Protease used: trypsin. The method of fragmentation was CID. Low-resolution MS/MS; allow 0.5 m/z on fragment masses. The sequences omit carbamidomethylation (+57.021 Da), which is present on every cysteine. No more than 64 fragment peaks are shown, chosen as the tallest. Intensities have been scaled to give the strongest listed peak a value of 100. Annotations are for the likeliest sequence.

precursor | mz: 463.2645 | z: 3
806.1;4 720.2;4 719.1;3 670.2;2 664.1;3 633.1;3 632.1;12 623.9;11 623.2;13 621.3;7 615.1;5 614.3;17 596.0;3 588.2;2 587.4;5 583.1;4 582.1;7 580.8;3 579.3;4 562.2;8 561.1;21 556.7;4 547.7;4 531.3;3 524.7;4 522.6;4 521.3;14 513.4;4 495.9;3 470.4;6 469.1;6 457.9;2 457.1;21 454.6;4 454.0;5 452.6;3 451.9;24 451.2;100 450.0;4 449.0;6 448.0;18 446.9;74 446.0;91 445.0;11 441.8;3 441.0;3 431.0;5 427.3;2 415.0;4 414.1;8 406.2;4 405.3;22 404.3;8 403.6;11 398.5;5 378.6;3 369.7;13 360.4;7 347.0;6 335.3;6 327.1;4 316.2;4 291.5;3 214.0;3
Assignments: y_3 +AEK at 347.0 | y_5 +LT at 561.1 | y_6 +A at 632.1 | y_7 +S at 719.1 | y_8 +S at 806.1 | y_8++ at 403.6 | y_13++ at 623.2 | b_3 +AAA at 214.0 | b_4 +L at 327.1 | b_6 +AA at 469.1 | b_7 +L at 582.1 | b_10++ +SSA at 414.1 | b_12++ +LT at 521.3 | b_9-H2O++ at 369.7 | b_10-H2O++ at 405.3 | y_9-H2O++ or b_6-H2O at 451.2 | y_13-H2O++ or y_6-H2O at 614.3 | precursor-H2O+++ at 457.1 | y_5 M+1 at 562.2 | y_6 M+1 at 633.1
Candidates, best first:
1. AAALAALSSALTAEK (99%)
PTMs: none
Calculated monoisotopic mass: 1386.7718 Da
Matched intensity: 44%
Cleavages seen: 9 of 14
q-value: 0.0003
Measured neutral mass: 1386.772 Da